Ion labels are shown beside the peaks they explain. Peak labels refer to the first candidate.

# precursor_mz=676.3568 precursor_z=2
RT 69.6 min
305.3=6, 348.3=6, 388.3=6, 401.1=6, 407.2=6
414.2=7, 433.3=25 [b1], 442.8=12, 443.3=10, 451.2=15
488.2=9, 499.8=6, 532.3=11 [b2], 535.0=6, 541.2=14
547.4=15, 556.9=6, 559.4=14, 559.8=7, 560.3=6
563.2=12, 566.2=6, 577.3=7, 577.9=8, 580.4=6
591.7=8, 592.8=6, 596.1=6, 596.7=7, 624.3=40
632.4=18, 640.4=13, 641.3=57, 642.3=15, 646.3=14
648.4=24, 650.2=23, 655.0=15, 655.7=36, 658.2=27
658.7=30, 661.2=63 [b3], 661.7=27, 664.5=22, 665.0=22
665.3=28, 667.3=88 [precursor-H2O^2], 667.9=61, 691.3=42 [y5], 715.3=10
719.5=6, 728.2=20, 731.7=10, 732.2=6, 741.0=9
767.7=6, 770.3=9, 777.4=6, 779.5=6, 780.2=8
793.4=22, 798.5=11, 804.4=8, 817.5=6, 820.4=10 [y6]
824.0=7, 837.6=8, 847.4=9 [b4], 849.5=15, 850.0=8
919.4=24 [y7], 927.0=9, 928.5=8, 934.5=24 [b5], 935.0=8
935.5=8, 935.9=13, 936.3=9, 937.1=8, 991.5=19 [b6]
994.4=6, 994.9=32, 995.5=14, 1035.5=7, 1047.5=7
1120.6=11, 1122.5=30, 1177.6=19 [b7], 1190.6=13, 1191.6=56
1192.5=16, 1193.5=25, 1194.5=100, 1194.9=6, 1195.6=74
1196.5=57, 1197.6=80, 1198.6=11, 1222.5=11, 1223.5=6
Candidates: {"[TMTpro]-QVEWSGWR": "99%"}
Chemical formula: C56[13C]7H91N15[15N]2O16
Intensity explained: 18%
Taxon: Streptomyces formicae
Precursor neutral mass: 1350.699 Da
Order not shown by the fragments: none

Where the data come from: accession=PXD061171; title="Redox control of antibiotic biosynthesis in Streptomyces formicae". The sample derives from Streptomyces formicae. Sample conditions: material: whole-cell biomass; medium: SFM agar; time: 5 days growth. The proteins underwent trypsin digestion. The fragmentation method was CID, and the measurements were made on Orbitrap Eclipse. Low-resolution MS/MS; allow 0.5 m/z on fragment masses.